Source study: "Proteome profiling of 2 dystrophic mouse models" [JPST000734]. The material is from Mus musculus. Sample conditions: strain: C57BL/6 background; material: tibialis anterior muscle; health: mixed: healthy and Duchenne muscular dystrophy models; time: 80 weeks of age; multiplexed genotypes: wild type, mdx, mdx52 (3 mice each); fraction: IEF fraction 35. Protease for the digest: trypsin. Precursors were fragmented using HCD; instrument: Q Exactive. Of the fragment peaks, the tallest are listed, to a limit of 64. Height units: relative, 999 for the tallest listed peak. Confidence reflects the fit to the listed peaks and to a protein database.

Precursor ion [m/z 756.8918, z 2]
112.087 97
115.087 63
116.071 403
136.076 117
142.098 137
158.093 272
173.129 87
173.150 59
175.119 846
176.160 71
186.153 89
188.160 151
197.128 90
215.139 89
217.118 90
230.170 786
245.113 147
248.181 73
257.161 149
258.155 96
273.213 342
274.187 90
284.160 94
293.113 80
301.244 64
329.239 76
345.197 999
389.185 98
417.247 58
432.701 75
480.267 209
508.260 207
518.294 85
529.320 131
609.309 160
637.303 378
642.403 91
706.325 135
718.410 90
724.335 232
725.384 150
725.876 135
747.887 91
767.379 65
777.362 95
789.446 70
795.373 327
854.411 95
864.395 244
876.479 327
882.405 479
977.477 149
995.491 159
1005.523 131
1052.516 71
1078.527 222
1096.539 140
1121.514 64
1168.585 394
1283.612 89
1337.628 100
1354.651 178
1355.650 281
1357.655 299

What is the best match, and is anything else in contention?
[+229.1629]-DYESATLTEVR
Confidence: 0.99

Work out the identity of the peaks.
mz,ion
112.087,immonium R-NH3
136.076,immonium Y
158.093,y1-NH3
175.119,y1
197.128,TL-H2O internal
215.139,TL internal
230.170,cleaved tag
257.161,y2-NH3
274.187,y2
293.113,YE internal
345.197,b1
480.267,a2
508.260,b2
609.309,a3
637.303,b3
706.325,b4-H2O
718.410,y6
724.335,b4
747.887,parent-H2O(2+)
767.379,a5
777.362,b5-H2O
789.446,y7
795.373,b5
876.479,y8
1005.523,y9
1168.585,y10

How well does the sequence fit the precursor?
Theoretical m/z 756.8908; mass error +1.3 ppm.

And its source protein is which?
F-actin cross-linking protein (Actn2, Q5FW75), residues 428 to 438.